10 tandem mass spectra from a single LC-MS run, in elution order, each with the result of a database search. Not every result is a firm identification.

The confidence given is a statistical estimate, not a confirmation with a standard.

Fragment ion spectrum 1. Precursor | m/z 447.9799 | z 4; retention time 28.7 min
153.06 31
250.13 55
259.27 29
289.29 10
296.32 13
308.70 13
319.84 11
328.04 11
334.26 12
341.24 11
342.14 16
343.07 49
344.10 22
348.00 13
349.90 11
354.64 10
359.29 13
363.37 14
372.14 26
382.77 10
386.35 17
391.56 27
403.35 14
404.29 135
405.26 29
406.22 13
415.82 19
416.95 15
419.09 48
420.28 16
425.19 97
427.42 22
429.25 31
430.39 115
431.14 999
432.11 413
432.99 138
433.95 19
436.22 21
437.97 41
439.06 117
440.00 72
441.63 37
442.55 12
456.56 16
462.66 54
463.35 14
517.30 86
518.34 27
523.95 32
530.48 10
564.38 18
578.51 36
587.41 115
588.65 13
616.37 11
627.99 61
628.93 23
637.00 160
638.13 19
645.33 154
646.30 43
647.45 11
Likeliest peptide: SLKDDPSQSTNVLGEAK
Certainty: good
Modified residues: none
Calculated monoisotopic mass: 1787.8901 Da
Fragment annotation:
153.06 31 n/a
250.13 55 n/a
259.27 29 n/a
289.29 10 n/a
296.32 13 n/a
308.70 13 n/a
319.84 11 n/a
328.04 11 n/a
334.26 12 n/a
341.24 11 n/a
342.14 16 n/a
343.07 49 n/a
344.10 22 n/a
348.00 13 n/a
349.90 11 n/a
354.64 10 n/a
359.29 13 n/a
363.37 14 n/a
372.14 26 n/a
382.77 10 n/a
386.35 17 n/a
391.56 27 n/a
403.35 14 n/a
404.29 135 y4
405.26 29 y4 iso1
406.22 13 n/a
415.82 19 n/a
416.95 15 n/a
419.09 48 n/a
420.28 16 n/a
425.19 97 n/a
427.42 22 n/a
429.25 31 n/a
430.39 115 n/a
431.14 999 n/a
432.11 413 n/a
432.99 138 n/a
433.95 19 n/a
436.22 21 b8++
437.97 41 n/a
439.06 117 n/a
440.00 72 n/a
441.63 37 n/a
442.55 12 n/a
456.56 16 n/a
462.66 54 n/a
463.35 14 n/a
517.30 86 y5
518.34 27 y5 iso1
523.95 32 y10++
530.48 10 n/a
564.38 18 n/a
578.51 36 n/a
587.41 115 b11++
588.65 13 n/a
616.37 11 n/a
627.99 61 n/a
628.93 23 n/a
637.00 160 b12++
638.13 19 n/a
645.33 154 n/a
646.30 43 n/a
647.45 11 n/a

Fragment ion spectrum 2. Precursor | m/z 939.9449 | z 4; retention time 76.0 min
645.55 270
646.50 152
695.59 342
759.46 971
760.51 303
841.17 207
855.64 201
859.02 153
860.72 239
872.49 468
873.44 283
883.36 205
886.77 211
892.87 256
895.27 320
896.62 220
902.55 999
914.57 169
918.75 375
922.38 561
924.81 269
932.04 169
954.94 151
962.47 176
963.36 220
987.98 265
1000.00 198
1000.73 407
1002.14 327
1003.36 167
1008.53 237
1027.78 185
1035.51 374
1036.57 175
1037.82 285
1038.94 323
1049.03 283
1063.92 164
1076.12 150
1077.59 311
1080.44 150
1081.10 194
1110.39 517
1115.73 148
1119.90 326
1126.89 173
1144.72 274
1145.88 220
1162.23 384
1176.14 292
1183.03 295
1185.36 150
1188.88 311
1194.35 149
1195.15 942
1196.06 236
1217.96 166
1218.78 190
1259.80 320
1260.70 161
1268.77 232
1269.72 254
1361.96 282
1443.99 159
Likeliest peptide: unidentified

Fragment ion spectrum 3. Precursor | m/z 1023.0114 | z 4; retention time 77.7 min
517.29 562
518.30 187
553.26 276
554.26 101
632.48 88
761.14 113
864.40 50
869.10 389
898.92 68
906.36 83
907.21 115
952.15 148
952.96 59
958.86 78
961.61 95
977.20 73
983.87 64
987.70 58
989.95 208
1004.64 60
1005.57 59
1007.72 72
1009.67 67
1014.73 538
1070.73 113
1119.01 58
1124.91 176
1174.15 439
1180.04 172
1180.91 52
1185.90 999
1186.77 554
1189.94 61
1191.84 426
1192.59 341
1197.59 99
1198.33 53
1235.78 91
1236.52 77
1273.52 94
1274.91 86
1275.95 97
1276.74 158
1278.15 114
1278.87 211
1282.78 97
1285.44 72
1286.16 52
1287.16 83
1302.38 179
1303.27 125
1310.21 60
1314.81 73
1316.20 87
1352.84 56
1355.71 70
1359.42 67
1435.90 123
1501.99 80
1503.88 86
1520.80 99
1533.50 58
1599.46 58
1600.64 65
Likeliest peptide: EQQNAFYEILHLPNLTEEQRNGFIQSLKDDPSVSK isolated at M+1
Certainty: speculative
Fragment annotation:
517.29 562 y5
518.30 187 y5 iso1
553.26 276 b5-H2O
554.26 101 n/a
632.48 88 y6
761.14 113 y14++
864.40 50 b7-NH3
869.10 389 n/a
898.92 68 n/a
906.36 83 n/a
907.21 115 n/a
952.15 148 n/a
952.96 59 n/a
958.86 78 n/a
961.61 95 n/a
977.20 73 n/a
983.87 64 n/a
987.70 58 n/a
989.95 208 n/a
1004.64 60 n/a
1005.57 59 n/a
1007.72 72 n/a
1009.67 67 n/a
1014.73 538 n/a
1070.73 113 n/a
1119.01 58 n/a
1124.91 176 n/a
1174.15 439 n/a
1180.04 172 n/a
1180.91 52 n/a
1185.90 999 n/a
1186.77 554 n/a
1189.94 61 n/a
1191.84 426 n/a
1192.59 341 n/a
1197.59 99 n/a
1198.33 53 n/a
1235.78 91 n/a
1236.52 77 b10
1273.52 94 n/a
1274.91 86 n/a
1275.95 97 n/a
1276.74 158 n/a
1278.15 114 n/a
1278.87 211 n/a
1282.78 97 n/a
1285.44 72 n/a
1286.16 52 n/a
1287.16 83 n/a
1302.38 179 n/a
1303.27 125 n/a
1310.21 60 n/a
1314.81 73 n/a
1316.20 87 n/a
1352.84 56 n/a
1355.71 70 b11-H2O
1359.42 67 n/a
1435.90 123 n/a
1501.99 80 n/a
1503.88 86 y14-NH3
1520.80 99 y14
1533.50 58 n/a
1599.46 58 n/a
1600.64 65 n/a

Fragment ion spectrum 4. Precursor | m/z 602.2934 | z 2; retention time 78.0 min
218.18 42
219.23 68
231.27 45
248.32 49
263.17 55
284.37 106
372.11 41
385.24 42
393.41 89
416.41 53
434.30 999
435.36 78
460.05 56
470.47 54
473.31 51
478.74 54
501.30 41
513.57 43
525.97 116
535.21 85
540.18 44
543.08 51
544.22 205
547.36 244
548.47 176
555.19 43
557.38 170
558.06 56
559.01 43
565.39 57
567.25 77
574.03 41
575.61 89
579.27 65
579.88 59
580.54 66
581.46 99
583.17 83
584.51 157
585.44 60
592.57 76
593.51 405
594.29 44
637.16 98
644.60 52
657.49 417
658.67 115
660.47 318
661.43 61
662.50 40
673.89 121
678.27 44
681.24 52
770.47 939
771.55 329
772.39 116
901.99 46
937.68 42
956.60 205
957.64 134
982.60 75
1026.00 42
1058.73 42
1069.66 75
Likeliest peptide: GWGDQLIWTQ
Certainty: firm
Modified residues: none
Calculated monoisotopic mass: 1202.5720 Da
Fragment annotation:
218.18 42 n/a
219.23 68 n/a
231.27 45 y2-NH3
248.32 49 y2
263.17 55 n/a
284.37 106 n/a
372.11 41 n/a
385.24 42 n/a
393.41 89 n/a
416.41 53 n/a
434.30 999 y3
435.36 78 y3 iso1
460.05 56 n/a
470.47 54 n/a
473.31 51 n/a
478.74 54 n/a
501.30 41 n/a
513.57 43 n/a
525.97 116 n/a
535.21 85 n/a
540.18 44 n/a
543.08 51 n/a
544.22 205 b5
547.36 244 y4
548.47 176 n/a
555.19 43 n/a
557.38 170 n/a
558.06 56 n/a
559.01 43 n/a
565.39 57 n/a
567.25 77 n/a
574.03 41 n/a
575.61 89 n/a
579.27 65 n/a
579.88 59 n/a
580.54 66 n/a
581.46 99 n/a
583.17 83 n/a
584.51 157 n/a
585.44 60 n/a
592.57 76 n/a
593.51 405 parent-H2O++
594.29 44 n/a
637.16 98 n/a
644.60 52 n/a
657.49 417 b6
658.67 115 b6 iso1
660.47 318 y5
661.43 61 y5 iso1
662.50 40 n/a
673.89 121 n/a
678.27 44 n/a
681.24 52 n/a
770.47 939 b7
771.55 329 b7 iso1
772.39 116 n/a
901.99 46 n/a
937.68 42 n/a
956.60 205 b8
957.64 134 b8 iso1
982.60 75 n/a
1026.00 42 n/a
1058.73 42 n/a
1069.66 75 n/a

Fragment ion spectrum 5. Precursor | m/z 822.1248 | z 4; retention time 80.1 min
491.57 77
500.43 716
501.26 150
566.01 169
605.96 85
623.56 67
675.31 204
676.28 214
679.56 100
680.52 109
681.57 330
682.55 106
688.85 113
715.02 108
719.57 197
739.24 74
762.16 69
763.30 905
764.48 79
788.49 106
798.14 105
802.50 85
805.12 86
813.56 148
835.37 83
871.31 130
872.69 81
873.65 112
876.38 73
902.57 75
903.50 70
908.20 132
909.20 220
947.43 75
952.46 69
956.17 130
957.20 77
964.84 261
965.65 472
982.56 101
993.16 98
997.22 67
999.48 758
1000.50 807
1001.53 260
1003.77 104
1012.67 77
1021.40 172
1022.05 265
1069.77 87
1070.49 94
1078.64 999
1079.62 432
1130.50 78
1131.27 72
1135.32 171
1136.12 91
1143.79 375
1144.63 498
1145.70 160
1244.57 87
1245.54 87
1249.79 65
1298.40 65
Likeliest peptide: ADNNFNKEQQ(+0.98)N(+0.98)AFYEILNMPNLNEEQR
Certainty: speculative
Alternatives: ADNNFNKEQ(+0.98)QN(+0.98)AFYEILNMPNLNEEQR, speculative; ADNNFNKEQ(+0.98)Q(+0.98)NAFYEILNMPNLNEEQR, speculative; ADN(+0.98)NFNKEQQN(+0.98)AFYEILNMPNLNEEQR, speculative
The site of the modification is ambiguous.
Fragment annotation (first sequence):
491.57 77 n/a
500.43 716 y8++
501.26 150 n/a
566.01 169 y9++
605.96 85 n/a
623.56 67 n/a
675.31 204 y5
676.28 214 b6
679.56 100 y11++
680.52 109 n/a
681.57 330 n/a
682.55 106 n/a
688.85 113 b12++
715.02 108 n/a
719.57 197 n/a
739.24 74 n/a
762.16 69 n/a
763.30 905 n/a
764.48 79 n/a
788.49 106 y6
798.14 105 n/a
802.50 85 n/a
805.12 86 n/a
813.56 148 n/a
835.37 83 n/a
871.31 130 n/a
872.69 81 n/a
873.65 112 n/a
876.38 73 n/a
902.57 75 y7
903.50 70 n/a
908.20 132 n/a
909.20 220 n/a
947.43 75 n/a
952.46 69 n/a
956.17 130 n/a
957.20 77 n/a
964.84 261 b16++
965.65 472 n/a
982.56 101 n/a
993.16 98 n/a
997.22 67 n/a
999.48 758 y8
1000.50 807 n/a
1001.53 260 n/a
1003.77 104 n/a
1012.67 77 b17-H2O++
1021.40 172 b17++
1022.05 265 n/a
1069.77 87 n/a
1070.49 94 n/a
1078.64 999 b18++
1079.62 432 n/a
1130.50 78 y9
1131.27 72 n/a
1135.32 171 n/a
1136.12 91 n/a
1143.79 375 b19++
1144.63 498 n/a
1145.70 160 n/a
1244.57 87 y10
1245.54 87 n/a
1249.79 65 b21++
1298.40 65 n/a

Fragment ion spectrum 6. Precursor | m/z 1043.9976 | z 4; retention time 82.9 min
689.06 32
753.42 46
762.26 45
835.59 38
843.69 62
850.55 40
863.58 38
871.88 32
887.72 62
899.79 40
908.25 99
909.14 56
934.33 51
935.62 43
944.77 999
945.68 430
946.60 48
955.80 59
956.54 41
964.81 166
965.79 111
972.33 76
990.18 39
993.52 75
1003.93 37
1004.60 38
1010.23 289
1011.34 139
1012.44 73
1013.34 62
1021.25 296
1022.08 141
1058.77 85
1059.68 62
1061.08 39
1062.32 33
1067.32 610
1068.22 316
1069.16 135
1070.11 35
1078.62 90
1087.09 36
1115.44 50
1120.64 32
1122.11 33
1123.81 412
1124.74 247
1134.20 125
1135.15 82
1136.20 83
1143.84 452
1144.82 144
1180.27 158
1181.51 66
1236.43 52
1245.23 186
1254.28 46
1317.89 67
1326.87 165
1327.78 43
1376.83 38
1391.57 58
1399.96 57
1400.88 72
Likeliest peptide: ADN(+0.98)NFNKEQQNAFYEILNMPNLNEEQRN(+0.98)GFIQSLK
Certainty: speculative
Alternatives: ADNN(+0.98)FNKEQQNAFYEILNMPNLNEEQRN(+0.98)GFIQSLK, speculative; ADNNFN(+0.98)KEQQNAFYEILNMPNLNEEQRN(+0.98)GFIQSLK, speculative; ADNNFNKEQQNAFYEILN(+0.98)MPNLNEEQRN(+0.98)GFIQSLK, speculative
The site of the modification is ambiguous.
Fragment annotation (first sequence):
689.06 32 n/a
753.42 46 n/a
762.26 45 n/a
835.59 38 n/a
843.69 62 n/a
850.55 40 n/a
863.58 38 n/a
871.88 32 n/a
887.72 62 n/a
899.79 40 n/a
908.25 99 b15++
909.14 56 n/a
934.33 51 b8
935.62 43 n/a
944.77 999 y16++
945.68 430 n/a
946.60 48 n/a
955.80 59 n/a
956.54 41 n/a
964.81 166 b16++
965.79 111 n/a
972.33 76 n/a
990.18 39 n/a
993.52 75 n/a
1003.93 37 n/a
1004.60 38 n/a
1010.23 289 y17++
1011.34 139 n/a
1012.44 73 n/a
1013.34 62 n/a
1021.25 296 b17++
1022.08 141 n/a
1058.77 85 n/a
1059.68 62 n/a
1061.08 39 n/a
1062.32 33 n/a
1067.32 610 y18++
1068.22 316 n/a
1069.16 135 n/a
1070.11 35 n/a
1078.62 90 n/a
1087.09 36 n/a
1115.44 50 n/a
1120.64 32 n/a
1122.11 33 n/a
1123.81 412 y19++ or y28+++
1124.74 247 n/a
1134.20 125 n/a
1135.15 82 n/a
1136.20 83 n/a
1143.84 452 b19++
1144.82 144 n/a
1180.27 158 y20++
1181.51 66 n/a
1236.43 52 n/a
1245.23 186 n/a
1254.28 46 n/a
1317.89 67 n/a
1326.87 165 n/a
1327.78 43 n/a
1376.83 38 n/a
1391.57 58 n/a
1399.96 57 n/a
1400.88 72 n/a

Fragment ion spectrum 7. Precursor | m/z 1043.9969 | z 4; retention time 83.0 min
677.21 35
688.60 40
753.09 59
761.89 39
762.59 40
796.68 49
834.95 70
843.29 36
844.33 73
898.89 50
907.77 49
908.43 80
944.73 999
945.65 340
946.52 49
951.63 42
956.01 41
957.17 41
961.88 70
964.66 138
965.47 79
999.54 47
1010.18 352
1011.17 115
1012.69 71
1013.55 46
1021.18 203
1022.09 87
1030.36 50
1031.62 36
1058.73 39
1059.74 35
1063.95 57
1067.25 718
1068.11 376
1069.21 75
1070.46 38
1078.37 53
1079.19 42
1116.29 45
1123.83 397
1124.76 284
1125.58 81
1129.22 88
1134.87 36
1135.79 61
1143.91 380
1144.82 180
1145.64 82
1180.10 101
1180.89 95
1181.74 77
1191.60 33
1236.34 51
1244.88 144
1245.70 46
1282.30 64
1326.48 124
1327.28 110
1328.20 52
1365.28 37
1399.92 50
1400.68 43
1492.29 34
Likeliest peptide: ADN(+0.98)NFNKEQQNAFYEILNMPNLNEEQRN(+0.98)GFIQSLK
Certainty: speculative
Alternatives: ADNN(+0.98)FNKEQQNAFYEILNMPNLNEEQRN(+0.98)GFIQSLK, speculative; ADNNFN(+0.98)KEQQNAFYEILNMPNLNEEQRN(+0.98)GFIQSLK, speculative
The site of the modification is ambiguous.
Fragment annotation (first sequence):
677.21 35 b6
688.60 40 n/a
753.09 59 n/a
761.89 39 n/a
762.59 40 n/a
796.68 49 n/a
834.95 70 n/a
843.29 36 n/a
844.33 73 n/a
898.89 50 n/a
907.77 49 n/a
908.43 80 n/a
944.73 999 y16++
945.65 340 n/a
946.52 49 n/a
951.63 42 n/a
956.01 41 n/a
957.17 41 n/a
961.88 70 n/a
964.66 138 b16++
965.47 79 n/a
999.54 47 n/a
1010.18 352 y17++
1011.17 115 n/a
1012.69 71 n/a
1013.55 46 n/a
1021.18 203 b17++
1022.09 87 n/a
1030.36 50 n/a
1031.62 36 n/a
1058.73 39 n/a
1059.74 35 n/a
1063.95 57 n/a
1067.25 718 y18++
1068.11 376 n/a
1069.21 75 n/a
1070.46 38 n/a
1078.37 53 n/a
1079.19 42 n/a
1116.29 45 n/a
1123.83 397 y19++ or y28+++
1124.76 284 n/a
1125.58 81 n/a
1129.22 88 n/a
1134.87 36 n/a
1135.79 61 n/a
1143.91 380 b19++
1144.82 180 n/a
1145.64 82 n/a
1180.10 101 y20++
1180.89 95 n/a
1181.74 77 n/a
1191.60 33 y10
1236.34 51 n/a
1244.88 144 y21++
1245.70 46 n/a
1282.30 64 n/a
1326.48 124 y22++
1327.28 110 n/a
1328.20 52 n/a
1365.28 37 n/a
1399.92 50 y23++
1400.68 43 n/a
1492.29 34 n/a

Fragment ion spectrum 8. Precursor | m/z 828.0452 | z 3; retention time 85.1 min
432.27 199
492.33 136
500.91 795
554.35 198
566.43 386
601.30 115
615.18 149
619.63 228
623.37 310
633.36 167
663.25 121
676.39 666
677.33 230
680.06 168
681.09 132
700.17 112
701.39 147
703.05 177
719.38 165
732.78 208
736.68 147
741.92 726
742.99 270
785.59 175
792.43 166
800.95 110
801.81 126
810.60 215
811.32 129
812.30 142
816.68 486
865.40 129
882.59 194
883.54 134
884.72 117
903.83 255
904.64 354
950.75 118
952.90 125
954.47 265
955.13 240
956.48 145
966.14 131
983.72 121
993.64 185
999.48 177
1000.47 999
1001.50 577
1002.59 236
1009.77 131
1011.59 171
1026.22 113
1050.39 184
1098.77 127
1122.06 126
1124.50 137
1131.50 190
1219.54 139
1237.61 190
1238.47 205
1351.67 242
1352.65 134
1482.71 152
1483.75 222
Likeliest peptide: EQQN(+0.98)AFYEILNMPNLN(+0.98)EEQR
Certainty: speculative
Alternatives: EQ(+0.98)QNAFYEILNMPNLN(+0.98)EEQR, speculative; EQQ(+0.98)NAFYEILNMPNLN(+0.98)EEQR, speculative; EQQN(+0.98)AFYEILNMPN(+0.98)LNEEQR, speculative
The site of the modification is ambiguous.
Fragment annotation (first sequence):
432.27 199 y3
492.33 136 n/a
500.91 795 y8++
554.35 198 b5-H2O
566.43 386 y9++
601.30 115 n/a
615.18 149 n/a
619.63 228 b10++
623.37 310 y10++
633.36 167 n/a
663.25 121 n/a
676.39 666 y5 or b11++
677.33 230 n/a
680.06 168 y11++
681.09 132 n/a
700.17 112 n/a
701.39 147 b6-H2O
703.05 177 n/a
719.38 165 b6
732.78 208 n/a
736.68 147 y12++
741.92 726 b12++
742.99 270 n/a
785.59 175 n/a
792.43 166 n/a
800.95 110 y13++
801.81 126 n/a
810.60 215 n/a
811.32 129 n/a
812.30 142 n/a
816.68 486 n/a
865.40 129 b7-NH3
882.59 194 y14++ or b7
883.54 134 n/a
884.72 117 n/a
903.83 255 n/a
904.64 354 n/a
950.75 118 n/a
952.90 125 n/a
954.47 265 n/a
955.13 240 n/a
956.48 145 n/a
966.14 131 n/a
983.72 121 n/a
993.64 185 n/a
999.48 177 n/a
1000.47 999 y8
1001.50 577 y8 iso1
1002.59 236 n/a
1009.77 131 n/a
1011.59 171 b8
1026.22 113 b17++
1050.39 184 n/a
1098.77 127 n/a
1122.06 126 n/a
1124.50 137 b9
1131.50 190 y9
1219.54 139 n/a
1237.61 190 b10
1238.47 205 n/a
1351.67 242 b11
1352.65 134 b11 iso1
1482.71 152 b12
1483.75 222 n/a

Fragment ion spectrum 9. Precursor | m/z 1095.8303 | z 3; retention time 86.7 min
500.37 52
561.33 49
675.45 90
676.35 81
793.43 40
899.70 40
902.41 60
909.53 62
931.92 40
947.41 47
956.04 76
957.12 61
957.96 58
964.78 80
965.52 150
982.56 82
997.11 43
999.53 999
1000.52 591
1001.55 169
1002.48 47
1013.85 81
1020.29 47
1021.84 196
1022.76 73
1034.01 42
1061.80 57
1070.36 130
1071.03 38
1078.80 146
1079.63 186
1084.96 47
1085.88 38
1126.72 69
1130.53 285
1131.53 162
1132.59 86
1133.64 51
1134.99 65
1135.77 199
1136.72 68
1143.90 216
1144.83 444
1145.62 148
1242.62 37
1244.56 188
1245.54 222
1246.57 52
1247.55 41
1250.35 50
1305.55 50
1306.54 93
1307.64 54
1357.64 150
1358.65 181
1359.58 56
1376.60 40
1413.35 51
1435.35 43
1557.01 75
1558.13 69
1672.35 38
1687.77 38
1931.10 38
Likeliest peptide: ADNNFNKEQQ(+0.98)N(+0.98)AFYEILNMPNLNEEQR
Certainty: speculative
Alternatives: ADN(+0.98)N(+0.98)FNKEQQNAFYEILNMPNLNEEQR, speculative; ADNN(+0.98)FNKEQQN(+0.98)AFYEILNMPNLNEEQR, speculative; ADN(+0.98)NFNKEQQN(+0.98)AFYEILNMPNLNEEQR, speculative
The site of the modification is ambiguous.
Fragment annotation (first sequence):
500.37 52 y8++
561.33 49 y4
675.45 90 y5
676.35 81 n/a
793.43 40 n/a
899.70 40 n/a
902.41 60 y7
909.53 62 n/a
931.92 40 n/a
947.41 47 n/a
956.04 76 n/a
957.12 61 n/a
957.96 58 n/a
964.78 80 b16++
965.52 150 n/a
982.56 82 n/a
997.11 43 n/a
999.53 999 y8
1000.52 591 y8 iso1
1001.55 169 n/a
1002.48 47 n/a
1013.85 81 n/a
1020.29 47 n/a
1021.84 196 b17++
1022.76 73 n/a
1034.01 42 n/a
1061.80 57 n/a
1070.36 130 n/a
1071.03 38 n/a
1078.80 146 b18++
1079.63 186 n/a
1084.96 47 n/a
1085.88 38 n/a
1126.72 69 n/a
1130.53 285 y9
1131.53 162 y9 iso1
1132.59 86 n/a
1133.64 51 n/a
1134.99 65 b19-H2O++
1135.77 199 n/a
1136.72 68 n/a
1143.90 216 b19++
1144.83 444 n/a
1145.62 148 n/a
1242.62 37 n/a
1244.56 188 y10
1245.54 222 n/a
1246.57 52 n/a
1247.55 41 n/a
1250.35 50 n/a
1305.55 50 b11
1306.54 93 b22++
1307.64 54 n/a
1357.64 150 y11
1358.65 181 b12-H2O
1359.58 56 n/a
1376.60 40 b12
1413.35 51 n/a
1435.35 43 n/a
1557.01 75 n/a
1558.13 69 n/a
1672.35 38 n/a
1687.77 38 n/a
1931.10 38 n/a

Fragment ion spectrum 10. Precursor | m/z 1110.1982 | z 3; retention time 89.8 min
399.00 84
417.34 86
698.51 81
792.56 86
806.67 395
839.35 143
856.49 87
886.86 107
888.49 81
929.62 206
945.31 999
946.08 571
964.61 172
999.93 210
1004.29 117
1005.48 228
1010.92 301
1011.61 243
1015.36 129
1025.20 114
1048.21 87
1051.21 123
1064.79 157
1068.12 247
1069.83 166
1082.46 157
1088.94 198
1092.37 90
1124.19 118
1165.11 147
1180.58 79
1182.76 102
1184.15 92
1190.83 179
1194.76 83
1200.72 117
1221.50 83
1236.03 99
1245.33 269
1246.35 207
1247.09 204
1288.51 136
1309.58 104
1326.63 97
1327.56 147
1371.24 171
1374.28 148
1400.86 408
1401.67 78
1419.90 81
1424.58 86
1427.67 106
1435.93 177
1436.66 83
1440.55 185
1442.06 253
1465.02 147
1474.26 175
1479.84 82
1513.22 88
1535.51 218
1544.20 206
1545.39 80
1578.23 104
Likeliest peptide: DQQSAFYEILNMPNLNEEQ(+0.98)RN(+0.98)GFIQSLK
Certainty: speculative
Alternatives: DQQSAFYEILNMPNLN(+0.98)EEQRN(+0.98)GFIQSLK, speculative; DQQSAFYEILNMPN(+0.98)LN(+0.98)EEQRNGFIQSLK, speculative; DQQSAFYEILNMPN(+0.98)LNEEQRN(+0.98)GFIQSLK, speculative
The site of the modification is ambiguous.
Fragment annotation (first sequence):
399.00 84 n/a
417.34 86 n/a
698.51 81 n/a
792.56 86 y7
806.67 395 n/a
839.35 143 y14++
856.49 87 n/a
886.86 107 n/a
888.49 81 n/a
929.62 206 n/a
945.31 999 y16++
946.08 571 n/a
964.61 172 n/a
999.93 210 n/a
1004.29 117 n/a
1005.48 228 n/a
1010.92 301 y17++
1011.61 243 n/a
1015.36 129 n/a
1025.20 114 n/a
1048.21 87 n/a
1051.21 123 n/a
1064.79 157 n/a
1068.12 247 n/a
1069.83 166 n/a
1082.46 157 b9
1088.94 198 n/a
1092.37 90 n/a
1124.19 118 y19++
1165.11 147 n/a
1180.58 79 y20++
1182.76 102 n/a
1184.15 92 n/a
1190.83 179 n/a
1194.76 83 n/a
1200.72 117 n/a
1221.50 83 n/a
1236.03 99 n/a
1245.33 269 y21++
1246.35 207 n/a
1247.09 204 n/a
1288.51 136 n/a
1309.58 104 b11
1326.63 97 y22++
1327.56 147 n/a
1371.24 171 b23++
1374.28 148 n/a
1400.86 408 n/a
1401.67 78 n/a
1419.90 81 n/a
1424.58 86 n/a
1427.67 106 b24++
1435.93 177 y24++
1436.66 83 n/a
1440.55 185 b12
1442.06 253 n/a
1465.02 147 n/a
1474.26 175 n/a
1479.84 82 n/a
1513.22 88 n/a
1535.51 218 b26++
1544.20 206 n/a
1545.39 80 n/a
1578.23 104 n/a

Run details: The sample is from Homo sapiens. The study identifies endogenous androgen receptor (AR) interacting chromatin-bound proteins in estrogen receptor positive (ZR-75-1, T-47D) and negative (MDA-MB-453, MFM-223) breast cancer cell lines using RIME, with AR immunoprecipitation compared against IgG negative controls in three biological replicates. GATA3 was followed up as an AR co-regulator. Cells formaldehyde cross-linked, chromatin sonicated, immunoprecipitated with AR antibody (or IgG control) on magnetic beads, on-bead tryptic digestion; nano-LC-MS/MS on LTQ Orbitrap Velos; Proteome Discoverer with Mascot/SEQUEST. Recorded for this sample: material: breast cancer cell line chromatin; extract: chromatin immunoprecipitation (RIME). Proteins were cut into peptides with trypsin. Setup: LTQ Orbitrap Velos, CID. MS2 resolution: low (0.5 m/z tolerance).